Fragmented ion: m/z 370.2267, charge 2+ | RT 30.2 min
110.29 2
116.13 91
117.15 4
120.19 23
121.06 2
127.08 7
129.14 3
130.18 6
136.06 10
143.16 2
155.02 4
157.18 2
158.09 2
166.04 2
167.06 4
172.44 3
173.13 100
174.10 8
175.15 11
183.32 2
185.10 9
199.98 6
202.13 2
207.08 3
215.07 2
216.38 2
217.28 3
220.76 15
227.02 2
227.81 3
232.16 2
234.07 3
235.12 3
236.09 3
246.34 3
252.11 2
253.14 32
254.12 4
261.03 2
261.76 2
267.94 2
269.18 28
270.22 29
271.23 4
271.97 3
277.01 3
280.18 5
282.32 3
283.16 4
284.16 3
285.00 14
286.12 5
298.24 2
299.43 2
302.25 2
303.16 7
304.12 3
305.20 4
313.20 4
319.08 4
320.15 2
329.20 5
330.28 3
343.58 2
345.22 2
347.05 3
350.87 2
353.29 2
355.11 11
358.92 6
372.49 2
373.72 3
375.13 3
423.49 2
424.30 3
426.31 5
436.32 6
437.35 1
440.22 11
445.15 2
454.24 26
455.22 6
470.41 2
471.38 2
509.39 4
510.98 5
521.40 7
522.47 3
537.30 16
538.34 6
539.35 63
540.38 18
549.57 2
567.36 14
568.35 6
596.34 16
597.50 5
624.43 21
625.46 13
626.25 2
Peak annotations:
ion	m/z
y1+	116.13
y2+	173.13
b2+	270.22
b4+	454.24
b5+	567.36
b6+	624.43
y3-NH3+	269.18
b2-NH3+	253.14
b4-H2O+	436.32
a5+	539.35
b4+ M+1	455.22
b5+ M+1	568.35
Peptide: LRPSIGP
Confidence: probable, 95%
Formula: C33H58N10O9
Precursor neutral mass: 738.439 Da
Order not fixed by the main ion series: L1-R2, P3-S4

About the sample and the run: The sample material stems from Methylorubrum extorquens PA1. Recorded for this sample: strain: PA1; material: bacterial cells. Cleavage enzyme: trypsin. MS/MS on Orbitrap Fusion, fragmentation by HCD. Expect fragment mass errors of up to 0.5 m/z.